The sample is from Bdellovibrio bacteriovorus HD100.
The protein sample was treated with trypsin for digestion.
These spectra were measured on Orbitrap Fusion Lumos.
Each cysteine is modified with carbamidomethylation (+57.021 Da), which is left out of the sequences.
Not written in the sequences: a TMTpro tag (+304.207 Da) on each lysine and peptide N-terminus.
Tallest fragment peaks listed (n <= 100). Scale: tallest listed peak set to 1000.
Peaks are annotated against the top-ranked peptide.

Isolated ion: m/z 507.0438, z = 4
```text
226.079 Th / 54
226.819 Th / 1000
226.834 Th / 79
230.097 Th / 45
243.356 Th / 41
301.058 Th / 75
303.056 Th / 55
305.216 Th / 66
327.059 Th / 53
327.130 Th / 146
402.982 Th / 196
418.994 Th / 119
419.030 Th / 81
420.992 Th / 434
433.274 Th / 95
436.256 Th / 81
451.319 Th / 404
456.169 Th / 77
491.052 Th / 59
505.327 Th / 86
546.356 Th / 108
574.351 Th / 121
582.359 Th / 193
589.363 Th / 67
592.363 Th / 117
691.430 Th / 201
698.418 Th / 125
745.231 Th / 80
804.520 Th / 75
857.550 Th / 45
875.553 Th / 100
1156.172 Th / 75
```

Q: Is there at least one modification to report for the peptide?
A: No, there is none to report.

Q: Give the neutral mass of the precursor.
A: The expression (m/z − 1.00728) × 4 evaluates to 2024.146 Da.

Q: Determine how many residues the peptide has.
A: Residue count: 13.

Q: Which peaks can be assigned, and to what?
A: 451.319 = y1 +K; 582.359 = y2 +M; 505.327 = b2 +TV; 592.363 = b3 +S; 691.430 = b4 +V; 804.520 = b5 +L; 875.553 = b6 +A; 574.351 = b3-H2O; 327.130 = int(PND); 456.169 = int(PNDE); 305.216 = cleaved tag

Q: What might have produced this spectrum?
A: TVSVLALPNDEMK [very high]